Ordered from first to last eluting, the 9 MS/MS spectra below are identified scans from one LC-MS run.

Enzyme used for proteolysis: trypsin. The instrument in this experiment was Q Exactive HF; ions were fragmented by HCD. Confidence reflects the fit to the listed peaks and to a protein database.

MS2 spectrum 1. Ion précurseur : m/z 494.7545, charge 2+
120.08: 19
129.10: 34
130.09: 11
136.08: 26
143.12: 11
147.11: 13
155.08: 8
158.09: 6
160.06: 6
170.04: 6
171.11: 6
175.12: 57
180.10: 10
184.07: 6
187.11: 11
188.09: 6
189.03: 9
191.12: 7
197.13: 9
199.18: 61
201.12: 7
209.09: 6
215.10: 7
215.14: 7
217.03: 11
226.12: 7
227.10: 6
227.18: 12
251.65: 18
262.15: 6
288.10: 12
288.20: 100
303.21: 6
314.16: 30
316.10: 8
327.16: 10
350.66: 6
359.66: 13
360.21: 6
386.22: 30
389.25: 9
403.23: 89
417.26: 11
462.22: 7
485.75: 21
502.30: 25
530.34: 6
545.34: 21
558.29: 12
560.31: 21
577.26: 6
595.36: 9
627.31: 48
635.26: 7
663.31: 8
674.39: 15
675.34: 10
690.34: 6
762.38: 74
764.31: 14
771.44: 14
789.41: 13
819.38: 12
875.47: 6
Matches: {"QADEGVTLR": "fairly high, 90%"}
Chemical formula: C40H69N13O16; Precursor mass error: -4.1 ppm; Neutral mass: 987.494 Da
Identified fragments:
mz,ion
175.12,y1
288.20,y2
389.25,y3
545.34,y5
674.39,y6
789.41,y7
158.09,y1-NH3
485.75,p-H2O++

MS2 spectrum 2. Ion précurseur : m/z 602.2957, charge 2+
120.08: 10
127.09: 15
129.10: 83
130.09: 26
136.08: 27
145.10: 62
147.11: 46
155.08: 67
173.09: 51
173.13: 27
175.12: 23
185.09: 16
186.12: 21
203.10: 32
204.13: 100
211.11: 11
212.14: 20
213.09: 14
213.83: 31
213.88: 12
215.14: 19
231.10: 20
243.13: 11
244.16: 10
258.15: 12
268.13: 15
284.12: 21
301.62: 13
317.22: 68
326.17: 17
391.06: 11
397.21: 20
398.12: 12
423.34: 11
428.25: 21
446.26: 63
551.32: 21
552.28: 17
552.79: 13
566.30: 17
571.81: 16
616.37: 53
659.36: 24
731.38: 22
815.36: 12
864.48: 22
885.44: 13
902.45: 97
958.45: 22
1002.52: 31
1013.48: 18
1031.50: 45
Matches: {"ATEGNDGIELGK": "high, 99%"}
Chemical formula: C49H82N14O21; Precursor mass error: -0.9 ppm; Neutral mass: 1202.577 Da
Identified fragments:
mz,ion
147.11,y1
204.13,y2
317.22,y3
446.26,y4
616.37,y6
731.38,y7
902.45,y9
1031.50,y10
173.09,b2
129.10,y1-H2O
130.09,y1-NH3
186.12,y2-H2O
428.25,y4-H2O
885.44,y9-NH3
1013.48,y10-H2O
155.08,b2-H2O
284.12,b3-H2O
145.10,a2
203.10,internal TE-CO
213.09,internal TE-H2O
215.14,internal IE-CO
231.10,internal TE
243.13,internal IE

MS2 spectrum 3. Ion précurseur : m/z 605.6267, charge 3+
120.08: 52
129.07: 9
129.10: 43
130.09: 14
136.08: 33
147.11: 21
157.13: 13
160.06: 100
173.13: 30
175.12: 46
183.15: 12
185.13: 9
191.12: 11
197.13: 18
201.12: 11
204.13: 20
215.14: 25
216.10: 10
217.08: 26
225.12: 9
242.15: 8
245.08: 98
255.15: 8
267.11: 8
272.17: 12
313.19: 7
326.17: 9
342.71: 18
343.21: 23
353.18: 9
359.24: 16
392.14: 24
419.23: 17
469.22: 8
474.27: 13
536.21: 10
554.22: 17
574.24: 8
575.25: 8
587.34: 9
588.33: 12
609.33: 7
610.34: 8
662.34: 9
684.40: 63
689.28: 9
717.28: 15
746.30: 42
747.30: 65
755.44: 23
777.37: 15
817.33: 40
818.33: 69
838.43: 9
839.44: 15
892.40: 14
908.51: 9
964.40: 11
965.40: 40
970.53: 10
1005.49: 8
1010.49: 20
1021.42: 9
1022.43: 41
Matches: {"EHSAEYQSQAPIDLAR": "high, 99%"}
Chemical formula: C77H119N23O28; Precursor mass error: -0.7 ppm; Neutral mass: 1813.858 Da
Identified fragments:
mz,ion
175.12,y1
359.24,y3
474.27,y4
684.40,y6
342.71,y6++
755.44,y7
970.53,y9
267.11,b2
554.22,b5
717.28,b6
536.21,b5-H2O
136.08,immonium Y

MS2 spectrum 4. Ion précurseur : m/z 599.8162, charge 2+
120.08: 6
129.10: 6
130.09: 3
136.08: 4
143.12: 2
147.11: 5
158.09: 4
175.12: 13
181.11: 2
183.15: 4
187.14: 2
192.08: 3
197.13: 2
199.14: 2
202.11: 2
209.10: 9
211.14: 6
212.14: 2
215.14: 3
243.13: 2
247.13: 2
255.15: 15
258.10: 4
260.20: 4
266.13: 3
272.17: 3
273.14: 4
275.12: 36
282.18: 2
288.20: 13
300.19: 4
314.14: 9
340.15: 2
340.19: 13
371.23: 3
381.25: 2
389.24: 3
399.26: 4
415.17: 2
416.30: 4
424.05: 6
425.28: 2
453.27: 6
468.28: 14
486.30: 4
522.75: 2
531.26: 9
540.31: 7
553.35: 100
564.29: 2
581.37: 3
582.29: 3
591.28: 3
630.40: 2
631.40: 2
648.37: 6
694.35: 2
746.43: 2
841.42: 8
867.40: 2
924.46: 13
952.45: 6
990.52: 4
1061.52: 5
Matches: {"AHGLGDPTGFVK": "fairly high, 90%"}
Chemical formula: C54H83N15O16; Precursor mass error: +3.0 ppm; Neutral mass: 1197.618 Da
Identified fragments:
mz,ion
147.11,y1
648.37,y6
990.52,y10
564.29,y11++
209.10,b2
266.13,b3
129.10,y1-H2O
130.09,y1-NH3
181.11,a2
120.08,immonium F

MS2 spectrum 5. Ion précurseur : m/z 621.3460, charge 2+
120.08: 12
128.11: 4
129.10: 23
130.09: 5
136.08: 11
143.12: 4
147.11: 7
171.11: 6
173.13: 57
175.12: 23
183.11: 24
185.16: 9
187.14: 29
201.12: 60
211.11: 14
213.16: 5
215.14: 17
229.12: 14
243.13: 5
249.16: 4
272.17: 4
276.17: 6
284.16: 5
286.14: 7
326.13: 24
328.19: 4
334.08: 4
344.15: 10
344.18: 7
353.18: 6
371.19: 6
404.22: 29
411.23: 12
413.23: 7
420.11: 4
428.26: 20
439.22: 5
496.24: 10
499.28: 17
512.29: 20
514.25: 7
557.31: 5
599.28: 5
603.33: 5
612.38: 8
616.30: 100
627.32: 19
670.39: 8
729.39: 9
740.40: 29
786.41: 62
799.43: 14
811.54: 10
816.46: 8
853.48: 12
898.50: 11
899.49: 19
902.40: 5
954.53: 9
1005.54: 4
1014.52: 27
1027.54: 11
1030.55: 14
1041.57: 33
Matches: {"SISTLLDVHTR": "high, 99%"}
Chemical formula: C53H92N16O18; Precursor mass error: -0.1 ppm; Neutral mass: 1240.677 Da
Identified fragments:
mz,ion
175.12,y1
276.17,y2
413.23,y3
512.29,y4
627.32,y5
740.40,y6
853.48,y7
954.53,y8
1041.57,y9
201.12,b2
183.11,b2-H2O
371.19,b4-H2O
173.13,a2
328.19,internal LDV

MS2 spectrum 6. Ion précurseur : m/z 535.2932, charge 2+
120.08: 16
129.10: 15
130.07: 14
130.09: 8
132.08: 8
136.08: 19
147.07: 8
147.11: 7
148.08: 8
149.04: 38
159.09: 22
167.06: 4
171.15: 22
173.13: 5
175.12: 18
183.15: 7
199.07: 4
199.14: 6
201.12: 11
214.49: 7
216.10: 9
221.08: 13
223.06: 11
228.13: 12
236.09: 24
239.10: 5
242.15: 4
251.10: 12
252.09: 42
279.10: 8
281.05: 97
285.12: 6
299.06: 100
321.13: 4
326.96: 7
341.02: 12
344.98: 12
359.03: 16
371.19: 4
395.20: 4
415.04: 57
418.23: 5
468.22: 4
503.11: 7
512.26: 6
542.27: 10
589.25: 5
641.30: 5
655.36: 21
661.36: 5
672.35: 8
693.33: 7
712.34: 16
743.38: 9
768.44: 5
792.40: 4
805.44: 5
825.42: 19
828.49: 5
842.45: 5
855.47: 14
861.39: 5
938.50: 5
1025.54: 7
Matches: {"LNVAWVPDR": "fairly high, 90%"}
Chemical formula: C49H76N14O13; Precursor mass error: +0.2 ppm; Neutral mass: 1068.572 Da
Identified fragments:
mz,ion
175.12,y1
672.35,y5
743.38,y6
842.45,y7
228.13,b2
825.42,y7-NH3
159.09,immonium W

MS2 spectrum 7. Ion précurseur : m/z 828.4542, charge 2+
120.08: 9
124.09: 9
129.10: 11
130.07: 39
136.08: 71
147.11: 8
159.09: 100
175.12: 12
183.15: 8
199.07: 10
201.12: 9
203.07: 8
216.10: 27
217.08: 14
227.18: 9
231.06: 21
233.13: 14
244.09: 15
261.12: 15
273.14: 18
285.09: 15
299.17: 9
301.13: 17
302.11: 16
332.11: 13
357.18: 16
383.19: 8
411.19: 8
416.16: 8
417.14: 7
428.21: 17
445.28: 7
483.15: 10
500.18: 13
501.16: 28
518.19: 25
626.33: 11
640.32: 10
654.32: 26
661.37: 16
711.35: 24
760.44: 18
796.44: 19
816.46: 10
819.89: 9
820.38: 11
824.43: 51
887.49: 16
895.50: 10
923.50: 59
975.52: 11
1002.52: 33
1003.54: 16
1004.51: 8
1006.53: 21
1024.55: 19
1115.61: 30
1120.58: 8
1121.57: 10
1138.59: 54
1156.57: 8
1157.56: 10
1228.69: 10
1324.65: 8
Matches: {"LANELLDASNGLGAAVK": "fairly high, 90%"}
Chemical formula: C71H122N20O25; Precursor mass error: +2.9 ppm; Neutral mass: 1654.894 Da
Identified fragments:
mz,ion
147.11,y1
445.28,y5
816.46,y9
887.49,y10
1002.52,y11
1115.61,y12
1228.69,y13
299.17,b3
428.21,b4
129.10,y1-H2O
411.19,b4-NH3

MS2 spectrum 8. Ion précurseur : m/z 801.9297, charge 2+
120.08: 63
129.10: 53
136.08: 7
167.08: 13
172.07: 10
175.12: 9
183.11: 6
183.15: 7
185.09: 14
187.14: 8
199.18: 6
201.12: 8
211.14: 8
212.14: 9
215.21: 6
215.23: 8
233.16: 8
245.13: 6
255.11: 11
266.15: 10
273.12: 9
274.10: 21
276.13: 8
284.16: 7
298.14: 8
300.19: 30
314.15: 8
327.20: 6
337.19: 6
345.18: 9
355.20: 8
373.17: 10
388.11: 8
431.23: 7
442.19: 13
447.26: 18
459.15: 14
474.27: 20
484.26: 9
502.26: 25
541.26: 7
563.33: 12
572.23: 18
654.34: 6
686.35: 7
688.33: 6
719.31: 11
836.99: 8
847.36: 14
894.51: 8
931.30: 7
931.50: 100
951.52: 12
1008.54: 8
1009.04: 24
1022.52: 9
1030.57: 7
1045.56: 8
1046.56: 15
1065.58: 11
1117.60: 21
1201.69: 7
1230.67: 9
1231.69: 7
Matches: {"TGDVLSVPVGDAFLGR": "fairly high, 90%"}
Chemical formula: C71H115N19O23; Precursor mass error: +2.2 ppm; Neutral mass: 1601.845 Da
Identified fragments:
mz,ion
175.12,y1
563.33,y5
931.50,y9
1030.57,y10
1117.60,y11
1230.67,y12
274.10,b3
373.17,b4
654.34,b7-H2O
1022.52,b11-H2O
345.18,a4
266.15,internal SVP-H2O
284.16,internal SVP
300.19,internal VLS
120.08,immonium F

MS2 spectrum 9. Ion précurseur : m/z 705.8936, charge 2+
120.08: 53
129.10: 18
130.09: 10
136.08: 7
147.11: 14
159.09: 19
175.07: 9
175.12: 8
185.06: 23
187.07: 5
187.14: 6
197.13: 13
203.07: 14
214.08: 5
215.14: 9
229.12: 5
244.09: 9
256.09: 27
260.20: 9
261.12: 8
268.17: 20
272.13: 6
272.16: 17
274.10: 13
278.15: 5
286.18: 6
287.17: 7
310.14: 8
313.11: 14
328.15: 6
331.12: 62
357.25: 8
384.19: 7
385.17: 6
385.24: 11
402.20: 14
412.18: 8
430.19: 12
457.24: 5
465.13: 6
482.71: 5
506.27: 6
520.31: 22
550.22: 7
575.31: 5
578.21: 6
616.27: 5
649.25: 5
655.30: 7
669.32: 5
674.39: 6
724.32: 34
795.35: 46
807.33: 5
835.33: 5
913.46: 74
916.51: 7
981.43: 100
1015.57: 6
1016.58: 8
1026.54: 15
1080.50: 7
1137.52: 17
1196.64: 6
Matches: {"ITAVLPFYPYAR": "high, 99%"}
Chemical formula: C70H103N15O16; Precursor mass error: +1.4 ppm; Neutral mass: 1409.773 Da
Identified fragments:
mz,ion
175.12,y1
506.27,y4
669.32,y5
913.46,y7
457.24,y7++
1026.54,y8
1196.64,y10
215.14,b2
286.18,b3
385.24,b4
197.13,b2-H2O
268.17,b3-H2O
187.14,a2
357.25,a4
272.16,internal TAV
120.08,immonium F
136.08,immonium Y